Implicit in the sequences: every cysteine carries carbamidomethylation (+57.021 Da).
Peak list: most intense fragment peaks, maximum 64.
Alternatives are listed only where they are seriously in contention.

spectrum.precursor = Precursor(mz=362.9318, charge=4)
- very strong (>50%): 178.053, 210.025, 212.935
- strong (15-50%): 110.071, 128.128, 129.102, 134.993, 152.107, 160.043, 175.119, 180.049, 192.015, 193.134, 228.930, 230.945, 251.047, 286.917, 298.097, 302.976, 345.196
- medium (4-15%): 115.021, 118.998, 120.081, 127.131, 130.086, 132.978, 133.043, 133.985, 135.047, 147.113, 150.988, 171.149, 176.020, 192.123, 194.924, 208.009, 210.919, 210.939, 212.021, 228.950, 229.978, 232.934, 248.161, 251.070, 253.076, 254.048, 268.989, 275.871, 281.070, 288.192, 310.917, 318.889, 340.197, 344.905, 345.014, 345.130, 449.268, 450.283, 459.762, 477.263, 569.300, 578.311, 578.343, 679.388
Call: CHSEQKTQFKR (90%)
Molecular formula: C60H97N21O19S | Calculated mass: 1447.6990 Da | Error: -0.6 ppm | Bonds covered: 5 of 10 | Source protein: Na(+)/H(+) exchange regulatory cofactor NHE-RF3 (Pdzk1, Q9JIL4) | Protein positions: 219-229 | Species: Mus musculus
Labelled peaks: 110.07 = Imm-H, 120.08 = Imm-F, 133.04 = a1+, 175.12 = y1+, 298.10 = b2+, 340.20 = y5++, 450.28 = y3+, 459.76 = y7-NH3++, 578.34 = y4+, 679.39 = y5+

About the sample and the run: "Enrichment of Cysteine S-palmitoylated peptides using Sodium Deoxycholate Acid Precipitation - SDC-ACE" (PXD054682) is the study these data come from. The study's record names Acyrthosiphon pisum and Mus musculus. Recorded for this sample: material: tissue membrane protein fraction (pooled TMT mix of six tissues); tmt channels: kidney, heart, brain, liver, brown adipose tissue, white adipose tissue (2 replicates each), tissue mixture; extract: SDC-ACE enriched de-palmitoylated peptides; method: TMTpro labelling, high pH RP fractionation, Orbitrap Exploris 480, HCD; fraction: high pH fraction 01. Protease: trypsin. The data were collected using HCD fragmentation.